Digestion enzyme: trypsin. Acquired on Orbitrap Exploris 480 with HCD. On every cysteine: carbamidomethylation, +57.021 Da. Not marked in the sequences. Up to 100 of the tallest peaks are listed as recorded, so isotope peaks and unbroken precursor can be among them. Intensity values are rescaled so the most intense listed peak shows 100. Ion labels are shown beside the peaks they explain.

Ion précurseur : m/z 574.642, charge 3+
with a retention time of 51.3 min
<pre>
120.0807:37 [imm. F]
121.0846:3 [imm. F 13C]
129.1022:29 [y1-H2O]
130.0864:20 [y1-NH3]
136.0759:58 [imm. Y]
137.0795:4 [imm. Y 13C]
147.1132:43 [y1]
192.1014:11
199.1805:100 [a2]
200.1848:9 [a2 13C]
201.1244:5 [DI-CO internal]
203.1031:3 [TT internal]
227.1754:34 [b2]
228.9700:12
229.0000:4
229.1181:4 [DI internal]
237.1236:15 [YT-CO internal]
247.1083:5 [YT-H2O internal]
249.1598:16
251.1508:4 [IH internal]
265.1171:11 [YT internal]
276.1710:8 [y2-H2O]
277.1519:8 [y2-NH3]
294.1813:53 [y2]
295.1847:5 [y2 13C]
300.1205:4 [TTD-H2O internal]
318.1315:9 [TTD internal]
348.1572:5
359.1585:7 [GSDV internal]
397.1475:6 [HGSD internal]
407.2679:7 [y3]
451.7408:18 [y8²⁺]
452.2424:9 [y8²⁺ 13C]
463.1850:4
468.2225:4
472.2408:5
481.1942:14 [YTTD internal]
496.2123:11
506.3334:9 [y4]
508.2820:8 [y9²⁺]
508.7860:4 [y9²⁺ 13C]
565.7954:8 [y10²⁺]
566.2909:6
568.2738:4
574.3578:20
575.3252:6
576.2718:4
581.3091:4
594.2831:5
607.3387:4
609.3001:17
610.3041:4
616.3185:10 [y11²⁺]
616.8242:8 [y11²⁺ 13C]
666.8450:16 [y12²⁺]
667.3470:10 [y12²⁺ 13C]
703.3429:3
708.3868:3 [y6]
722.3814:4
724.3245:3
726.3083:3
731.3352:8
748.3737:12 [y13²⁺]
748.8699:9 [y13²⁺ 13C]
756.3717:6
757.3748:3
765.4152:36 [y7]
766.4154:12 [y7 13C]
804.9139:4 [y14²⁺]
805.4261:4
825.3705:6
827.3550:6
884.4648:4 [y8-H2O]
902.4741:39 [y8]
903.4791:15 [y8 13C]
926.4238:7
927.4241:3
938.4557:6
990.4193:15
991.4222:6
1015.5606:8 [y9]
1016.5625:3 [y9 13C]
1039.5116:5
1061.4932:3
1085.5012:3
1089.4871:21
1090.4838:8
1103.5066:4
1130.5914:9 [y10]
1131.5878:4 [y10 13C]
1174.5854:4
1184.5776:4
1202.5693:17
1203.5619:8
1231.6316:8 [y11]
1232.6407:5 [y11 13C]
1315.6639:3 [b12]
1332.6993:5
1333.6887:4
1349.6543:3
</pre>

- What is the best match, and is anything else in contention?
  ILYTTDIHGSDVIFK [0.99]